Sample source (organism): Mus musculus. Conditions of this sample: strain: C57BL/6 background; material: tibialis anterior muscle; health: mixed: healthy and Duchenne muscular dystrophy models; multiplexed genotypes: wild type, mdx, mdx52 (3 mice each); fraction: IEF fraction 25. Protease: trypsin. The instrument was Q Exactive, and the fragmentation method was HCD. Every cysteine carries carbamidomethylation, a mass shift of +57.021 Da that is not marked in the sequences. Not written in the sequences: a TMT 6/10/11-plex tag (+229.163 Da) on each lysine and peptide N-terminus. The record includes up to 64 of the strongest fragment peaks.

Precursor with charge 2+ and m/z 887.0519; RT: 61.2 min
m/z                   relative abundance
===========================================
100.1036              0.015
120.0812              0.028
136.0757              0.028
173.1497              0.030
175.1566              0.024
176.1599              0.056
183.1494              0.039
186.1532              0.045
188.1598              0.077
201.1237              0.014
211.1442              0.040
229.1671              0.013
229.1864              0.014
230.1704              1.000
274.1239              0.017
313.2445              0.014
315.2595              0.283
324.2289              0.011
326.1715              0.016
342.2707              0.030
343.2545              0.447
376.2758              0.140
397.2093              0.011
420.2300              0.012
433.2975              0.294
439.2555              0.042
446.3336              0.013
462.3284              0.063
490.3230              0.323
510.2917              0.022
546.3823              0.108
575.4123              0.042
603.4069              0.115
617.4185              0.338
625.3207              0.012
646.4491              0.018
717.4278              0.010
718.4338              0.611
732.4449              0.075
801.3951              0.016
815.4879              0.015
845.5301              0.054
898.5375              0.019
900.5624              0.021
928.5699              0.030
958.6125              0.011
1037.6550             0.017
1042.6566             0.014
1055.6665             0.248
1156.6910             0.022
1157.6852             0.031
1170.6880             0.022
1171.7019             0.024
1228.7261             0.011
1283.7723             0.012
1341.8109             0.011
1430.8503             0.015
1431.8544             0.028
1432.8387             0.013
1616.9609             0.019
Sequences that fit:
#1 IFLDPLLDALGK (99%)
PTMs: only the fixed ones | Mass error: +2.2 ppm | Matched intensity: 88% | Bonds covered: 11 of 11 | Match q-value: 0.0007 | From protein: tRNA (guanosine(18)-2'-O)-methyltransferase TARBP1 (Tarbp1, E9Q368) | Protein positions: 623-634 | Precursor neutral mass: 1772.089 Da | Stretches of unproven order: none
What each peak is: imm. F (120.08); int(PL-CO) (183.15); int(PL) (211.14); cleaved tag (230.17); a1 (315.26); int(PLL) (324.23); int(LDP) (326.17); b1 (343.25); y1 (376.28); y2 (433.30); int(LDPL) (439.26); a2 (462.33); b2 (490.32); int(PLLDA) (510.29); y3 (546.38); a3 (575.41); b3 (603.41); y4 (617.42); b4 (718.43); y5 (732.44); b5 (815.49); y6 (845.53); b6 (928.57); y7 (958.61); y8-H2O (1037.66); y8 (1055.67); b8 (1156.69); b8 M+1 (1157.69); y9 (1170.69); y10 (1283.77); y11 (1430.85)